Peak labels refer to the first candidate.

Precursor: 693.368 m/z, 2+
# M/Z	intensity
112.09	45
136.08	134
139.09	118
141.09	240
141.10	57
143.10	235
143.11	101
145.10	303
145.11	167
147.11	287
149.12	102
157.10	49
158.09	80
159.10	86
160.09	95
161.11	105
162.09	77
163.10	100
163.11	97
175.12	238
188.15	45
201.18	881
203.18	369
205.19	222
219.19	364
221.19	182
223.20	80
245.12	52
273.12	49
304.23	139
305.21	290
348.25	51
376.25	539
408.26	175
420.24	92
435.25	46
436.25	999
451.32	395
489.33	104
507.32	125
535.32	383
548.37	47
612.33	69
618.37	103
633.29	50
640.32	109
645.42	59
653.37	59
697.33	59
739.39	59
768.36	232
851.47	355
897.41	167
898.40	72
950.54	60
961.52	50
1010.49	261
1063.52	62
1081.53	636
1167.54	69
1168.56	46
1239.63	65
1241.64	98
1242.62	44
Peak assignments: 112.09 -> imm(R-NH3); 136.08 -> imm(Y); 158.09 -> y1-NH3; 175.12 -> y1; 245.12 -> y2-NH3; 348.25 -> a1; 376.25 -> b1; 489.33 -> b2; 618.37 -> b3; 697.33 -> y6; 768.36 -> y7; 897.41 -> y8; 961.52 -> b7; 1010.49 -> y9
Sequences that fit: {"(itraq8)-AIEASNAYSR": "99%"}
Modified residues: an iTRAQ 8-plex tag on the N-terminus
Theoretical neutral mass: 1384.7253 Da
Matched intensity: 19%
Bonds covered: 6 of 9
Protein match: Laminin subunit alpha-5 (LAMA5, O15230)
Residues: 2518-2527
Residues the ladder does not order: S5-A7, Y8-S9

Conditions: The sample material stems from Homo sapiens. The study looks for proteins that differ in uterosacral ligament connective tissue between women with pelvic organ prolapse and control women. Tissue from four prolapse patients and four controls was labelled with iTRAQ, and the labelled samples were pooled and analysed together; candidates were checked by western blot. Sample details: material: uterosacral ligament connective tissue. Proteins were digested with trypsin. Data were collected on Q Exactive.